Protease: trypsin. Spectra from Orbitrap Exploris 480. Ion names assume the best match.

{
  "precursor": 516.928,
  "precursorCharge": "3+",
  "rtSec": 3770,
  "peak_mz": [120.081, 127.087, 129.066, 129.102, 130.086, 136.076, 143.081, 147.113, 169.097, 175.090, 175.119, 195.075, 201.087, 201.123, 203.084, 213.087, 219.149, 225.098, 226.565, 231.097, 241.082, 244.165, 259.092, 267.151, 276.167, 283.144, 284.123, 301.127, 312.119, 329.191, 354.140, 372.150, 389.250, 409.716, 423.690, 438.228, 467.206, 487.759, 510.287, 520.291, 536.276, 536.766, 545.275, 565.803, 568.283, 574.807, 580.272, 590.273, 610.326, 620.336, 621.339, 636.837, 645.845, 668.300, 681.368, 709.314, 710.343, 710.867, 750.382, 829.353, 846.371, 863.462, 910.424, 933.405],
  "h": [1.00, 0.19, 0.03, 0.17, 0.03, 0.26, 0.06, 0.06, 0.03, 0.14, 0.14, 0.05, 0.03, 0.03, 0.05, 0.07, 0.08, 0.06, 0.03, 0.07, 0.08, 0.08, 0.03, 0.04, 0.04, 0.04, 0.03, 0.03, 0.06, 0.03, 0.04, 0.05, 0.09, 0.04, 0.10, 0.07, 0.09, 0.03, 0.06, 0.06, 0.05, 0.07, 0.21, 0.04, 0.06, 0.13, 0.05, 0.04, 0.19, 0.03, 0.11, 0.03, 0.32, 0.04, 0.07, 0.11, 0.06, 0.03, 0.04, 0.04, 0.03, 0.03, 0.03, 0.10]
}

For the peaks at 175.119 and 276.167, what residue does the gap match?
A difference of 101.048 is observed; it matches threonine (T), residue mass 101.048.

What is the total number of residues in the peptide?
13 residues.

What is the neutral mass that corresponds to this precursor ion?
Applying (m/z − 1.00728) × 3 yields 1547.762 Da.

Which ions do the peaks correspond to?
175.119 y1, 231.097 a2, 241.082 b2-H2O, 259.092 b2, 276.167 y2, 312.119 b3-H2O, 389.250 y3, 510.287 y8++, 520.291 y4, 565.803 y9-H2O++, 574.807 y9++, 610.326 y10++, 621.339 y5, 636.837 y11-H2O++, 645.845 y11++, 668.300 b6-H2O, 750.382 y6, 863.462 y7, 910.424 b8-H2O

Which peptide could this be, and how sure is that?
1) EEAAERLETMLTR | firm

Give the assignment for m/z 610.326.
For m/z 610.326, the assignment is y10++: the last 10 residues (AERLETMLTR), charge 2+.